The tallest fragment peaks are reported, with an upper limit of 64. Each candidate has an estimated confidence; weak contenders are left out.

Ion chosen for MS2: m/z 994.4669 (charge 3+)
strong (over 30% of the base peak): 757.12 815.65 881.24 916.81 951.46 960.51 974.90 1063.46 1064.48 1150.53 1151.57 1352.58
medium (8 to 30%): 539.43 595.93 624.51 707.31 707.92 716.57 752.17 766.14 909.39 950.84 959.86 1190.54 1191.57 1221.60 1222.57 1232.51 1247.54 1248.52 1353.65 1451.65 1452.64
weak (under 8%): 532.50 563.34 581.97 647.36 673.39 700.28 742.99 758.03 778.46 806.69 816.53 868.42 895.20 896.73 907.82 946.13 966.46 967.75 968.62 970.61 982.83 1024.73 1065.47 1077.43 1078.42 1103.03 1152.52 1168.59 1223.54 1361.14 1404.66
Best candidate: (+229.16)-SMDHFDDIGPSVVMASPGMMQSGLSR (0.99)
Mods: a TMT 6/10/11-plex tag on the N-terminus
Monoisotopic mass: 2980.3754 Da
Error: +1.2 ppm
Share of listed intensity explained: 69%
Backbone bonds with an ion: 16 of 25
Taxon: Homo sapiens
Measured neutral mass: 2980.379 Da
Residues whose order the peaks leave open: S1-D3, F5-D7, P10-S11, S22-R26
Fragment matches: 815.65: b13^2, 916.81: b15^2, 1063.46: y10, 881.24: b14^2, 1064.48: y10 13C, 1150.53: y11, 1151.57: y11 13C, 1352.58: y13, 1353.65: y13 13C, 959.86: b16^2, 766.14: b12^2, 1221.60: y12, 909.39: y8, 950.84: b16-H2O^2, 1452.64: y14 13C, 1190.54: b8, 1222.57: y12 13C, 1451.65: y14, 539.43: b7^2, 716.57: b11^2, 624.51: b9^2, 1191.57: b8 13C, 1247.54: b9, 595.93: b8^2, 1232.51: b21^2, 1248.52: b9 13C, 778.46: y7, 1077.43: b7, 966.46: y9, 868.42: y17^2, 1078.42: b7 13C, 563.34: b3, 647.36: y6, 700.28: b4

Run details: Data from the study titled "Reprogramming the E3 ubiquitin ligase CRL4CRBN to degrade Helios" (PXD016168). Sample organism: Homo sapiens. Sample details: run type: fraction series; strain: Jurkat; material: cells; health: T-cell acute lymphoblastic leukemia cell line; time: 4 hours; tmt channels: vehicle (DMSO) x3, ALV1 1 µM, ALV2 1 µM; fraction: 1. Proteins were digested with trypsin. Mass spectrometer Orbitrap Fusion Lumos, fragmentation CID. Fragment m/z values are accurate only to about 0.5.